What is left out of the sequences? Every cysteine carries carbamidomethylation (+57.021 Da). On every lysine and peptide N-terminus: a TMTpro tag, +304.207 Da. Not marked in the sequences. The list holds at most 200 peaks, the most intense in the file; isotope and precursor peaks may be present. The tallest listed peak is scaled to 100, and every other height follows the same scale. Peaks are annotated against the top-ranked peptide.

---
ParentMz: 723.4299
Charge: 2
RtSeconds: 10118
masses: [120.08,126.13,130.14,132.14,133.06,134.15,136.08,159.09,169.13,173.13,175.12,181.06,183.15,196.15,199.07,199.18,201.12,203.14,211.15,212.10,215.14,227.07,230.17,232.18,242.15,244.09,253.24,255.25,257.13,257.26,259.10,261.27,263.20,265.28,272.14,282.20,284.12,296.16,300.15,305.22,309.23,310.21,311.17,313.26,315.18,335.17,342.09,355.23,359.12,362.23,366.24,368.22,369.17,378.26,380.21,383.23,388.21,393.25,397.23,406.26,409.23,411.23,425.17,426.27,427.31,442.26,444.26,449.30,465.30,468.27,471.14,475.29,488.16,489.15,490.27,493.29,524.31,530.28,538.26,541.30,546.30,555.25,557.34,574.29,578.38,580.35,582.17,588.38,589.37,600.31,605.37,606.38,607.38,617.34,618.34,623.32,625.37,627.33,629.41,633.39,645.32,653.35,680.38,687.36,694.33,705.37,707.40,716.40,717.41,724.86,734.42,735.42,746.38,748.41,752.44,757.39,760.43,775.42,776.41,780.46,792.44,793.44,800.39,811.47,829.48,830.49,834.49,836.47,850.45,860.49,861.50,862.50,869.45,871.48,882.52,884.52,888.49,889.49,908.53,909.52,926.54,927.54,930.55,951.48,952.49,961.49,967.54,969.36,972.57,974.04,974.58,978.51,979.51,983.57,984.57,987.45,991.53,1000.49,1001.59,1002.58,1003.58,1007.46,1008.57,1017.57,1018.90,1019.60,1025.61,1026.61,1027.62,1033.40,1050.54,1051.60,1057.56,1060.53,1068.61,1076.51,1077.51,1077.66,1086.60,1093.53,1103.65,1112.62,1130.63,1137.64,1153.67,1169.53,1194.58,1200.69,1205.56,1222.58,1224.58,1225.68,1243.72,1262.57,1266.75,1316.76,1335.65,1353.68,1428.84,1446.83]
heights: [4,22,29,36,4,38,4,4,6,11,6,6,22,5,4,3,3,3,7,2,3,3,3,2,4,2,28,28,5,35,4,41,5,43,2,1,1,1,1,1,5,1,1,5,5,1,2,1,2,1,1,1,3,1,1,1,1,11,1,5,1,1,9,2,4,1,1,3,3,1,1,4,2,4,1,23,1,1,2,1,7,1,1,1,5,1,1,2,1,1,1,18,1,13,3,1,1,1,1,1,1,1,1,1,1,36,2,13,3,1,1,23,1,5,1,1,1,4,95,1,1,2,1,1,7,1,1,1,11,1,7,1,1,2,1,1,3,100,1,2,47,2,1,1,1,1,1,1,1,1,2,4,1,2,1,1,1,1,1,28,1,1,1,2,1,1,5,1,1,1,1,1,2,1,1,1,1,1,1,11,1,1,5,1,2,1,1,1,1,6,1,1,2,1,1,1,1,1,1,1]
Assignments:
reporter: 126.13
reporter: 130.14
reporter: 132.14
reporter: 134.15
y2: 203.14
int PDA: 284.12
int LIQ: 355.23
b1: 406.26
a2: 465.30
b2-H2O: 475.29
b2: 493.29
b4-H2O: 687.36
b4: 705.37
a5: 748.41
b5: 776.41
a6: 861.50
a6 M+1: 862.50
b6-H2O: 871.48
b6: 889.49
a7: 974.58
b7: 1002.58
b7 M+1: 1003.58
b8-H2O: 1112.62
b8: 1130.63
b9: 1243.72
Best hit: TSPDALIQLAL, very high
Molecular formula: C59[13C]7H113N13[15N]2O20 | Cleavages seen: 8 of 10 | Cleavage: one end was not made by the enzyme | Order taken from the database: P3-D4, A10-L11

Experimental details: The sample was obtained from Cricetulus griseus. Recorded for this sample: run type: fraction series; strain: CHO-K1 GS; material: cells; extract: tryptic peptides, high pH reversed-phase fraction; fraction: fraction 3. The digestion used trypsin. The instrument in this experiment was timsTOF Pro.